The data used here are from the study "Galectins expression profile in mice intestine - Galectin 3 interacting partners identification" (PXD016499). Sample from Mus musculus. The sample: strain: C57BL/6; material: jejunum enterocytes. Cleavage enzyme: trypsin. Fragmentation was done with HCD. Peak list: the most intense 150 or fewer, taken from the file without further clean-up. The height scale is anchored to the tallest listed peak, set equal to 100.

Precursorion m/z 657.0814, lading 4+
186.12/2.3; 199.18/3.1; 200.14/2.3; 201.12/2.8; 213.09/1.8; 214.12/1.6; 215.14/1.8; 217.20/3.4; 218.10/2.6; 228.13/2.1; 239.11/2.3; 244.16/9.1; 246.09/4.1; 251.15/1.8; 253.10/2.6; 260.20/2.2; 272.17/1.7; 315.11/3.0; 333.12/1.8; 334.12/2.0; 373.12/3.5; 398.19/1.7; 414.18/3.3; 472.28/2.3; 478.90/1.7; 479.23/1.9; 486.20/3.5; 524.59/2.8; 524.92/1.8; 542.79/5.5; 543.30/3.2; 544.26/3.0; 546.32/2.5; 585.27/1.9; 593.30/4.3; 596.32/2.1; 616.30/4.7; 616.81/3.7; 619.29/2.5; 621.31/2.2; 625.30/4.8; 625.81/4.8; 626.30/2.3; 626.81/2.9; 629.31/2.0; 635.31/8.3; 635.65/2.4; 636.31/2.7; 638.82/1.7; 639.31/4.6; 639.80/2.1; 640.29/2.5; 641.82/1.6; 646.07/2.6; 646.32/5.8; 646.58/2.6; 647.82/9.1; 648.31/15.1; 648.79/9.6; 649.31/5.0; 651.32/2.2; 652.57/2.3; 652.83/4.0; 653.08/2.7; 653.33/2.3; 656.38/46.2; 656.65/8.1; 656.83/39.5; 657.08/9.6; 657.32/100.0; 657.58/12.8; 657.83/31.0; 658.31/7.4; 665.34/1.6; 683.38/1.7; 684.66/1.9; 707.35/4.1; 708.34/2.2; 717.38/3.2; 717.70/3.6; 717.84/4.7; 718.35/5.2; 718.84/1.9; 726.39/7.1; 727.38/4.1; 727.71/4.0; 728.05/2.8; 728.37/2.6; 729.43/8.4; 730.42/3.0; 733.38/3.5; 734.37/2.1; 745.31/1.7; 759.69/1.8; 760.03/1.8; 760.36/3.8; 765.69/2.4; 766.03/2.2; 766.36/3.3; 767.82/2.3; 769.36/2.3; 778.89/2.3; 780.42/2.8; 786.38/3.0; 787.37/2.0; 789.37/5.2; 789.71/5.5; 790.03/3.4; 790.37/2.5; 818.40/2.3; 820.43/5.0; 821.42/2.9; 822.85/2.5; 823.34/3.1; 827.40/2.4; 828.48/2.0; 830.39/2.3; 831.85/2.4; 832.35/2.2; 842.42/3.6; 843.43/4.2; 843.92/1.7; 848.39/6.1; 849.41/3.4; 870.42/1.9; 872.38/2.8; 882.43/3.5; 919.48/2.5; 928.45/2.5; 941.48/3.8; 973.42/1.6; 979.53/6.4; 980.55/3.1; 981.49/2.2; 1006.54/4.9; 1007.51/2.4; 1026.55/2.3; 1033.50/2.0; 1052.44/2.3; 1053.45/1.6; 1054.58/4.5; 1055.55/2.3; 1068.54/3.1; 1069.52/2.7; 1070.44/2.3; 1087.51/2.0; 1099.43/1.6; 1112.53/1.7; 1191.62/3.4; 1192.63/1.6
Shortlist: not identified
Precursor neutral mass: 2624.296 Da